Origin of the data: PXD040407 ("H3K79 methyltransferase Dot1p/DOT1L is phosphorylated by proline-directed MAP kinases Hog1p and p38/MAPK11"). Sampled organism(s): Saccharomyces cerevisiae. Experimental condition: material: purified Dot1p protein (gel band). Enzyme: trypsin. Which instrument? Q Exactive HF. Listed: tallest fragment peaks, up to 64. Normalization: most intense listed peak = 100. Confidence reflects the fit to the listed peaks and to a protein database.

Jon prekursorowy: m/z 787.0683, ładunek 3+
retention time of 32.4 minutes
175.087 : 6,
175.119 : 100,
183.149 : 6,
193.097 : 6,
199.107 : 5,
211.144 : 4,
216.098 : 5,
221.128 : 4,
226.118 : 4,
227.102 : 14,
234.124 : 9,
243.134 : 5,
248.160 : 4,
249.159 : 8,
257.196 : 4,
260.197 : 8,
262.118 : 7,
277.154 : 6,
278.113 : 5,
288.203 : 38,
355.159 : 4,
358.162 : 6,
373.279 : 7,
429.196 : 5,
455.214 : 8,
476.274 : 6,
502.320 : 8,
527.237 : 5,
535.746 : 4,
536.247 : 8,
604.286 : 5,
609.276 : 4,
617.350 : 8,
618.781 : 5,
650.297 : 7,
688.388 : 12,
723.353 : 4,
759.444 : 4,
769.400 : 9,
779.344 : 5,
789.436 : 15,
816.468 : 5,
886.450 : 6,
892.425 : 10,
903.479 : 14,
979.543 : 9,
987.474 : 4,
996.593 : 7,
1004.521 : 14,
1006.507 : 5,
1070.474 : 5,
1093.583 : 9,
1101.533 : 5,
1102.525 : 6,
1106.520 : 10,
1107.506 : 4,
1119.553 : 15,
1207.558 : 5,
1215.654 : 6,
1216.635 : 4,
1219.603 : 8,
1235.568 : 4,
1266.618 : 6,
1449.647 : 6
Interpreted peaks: 260.197 y2, 373.279 y3, 502.320 y4, 617.350 y5, 688.388 y6, 789.436 y7, 903.479 y8, 1004.521 y9, 1119.553 y10, 1266.618 y11, 257.196 b2, 759.444 b6, 816.468 b7, 979.543 b8, 1093.583 b9, 886.450 y8-NH3, 1101.533 y10-H2O, 1102.525 y10-NH3, 358.162 int. DEL, 429.196 int. ADEL
First choice: KKIQNFGYNFDTNTADELIK - almost certain
Modified residues: none
Calculated monoisotopic mass: 2358.1856 Da
Intensity explained: 30%
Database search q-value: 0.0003
From protein: Protein SSD1 (SSD1, P24276)
Position in protein: 924-943
Species: Saccharomyces cerevisiae
Measured neutral mass: 2358.183 Da
Order not fixed by the main ion series: I3-F6, I19-K20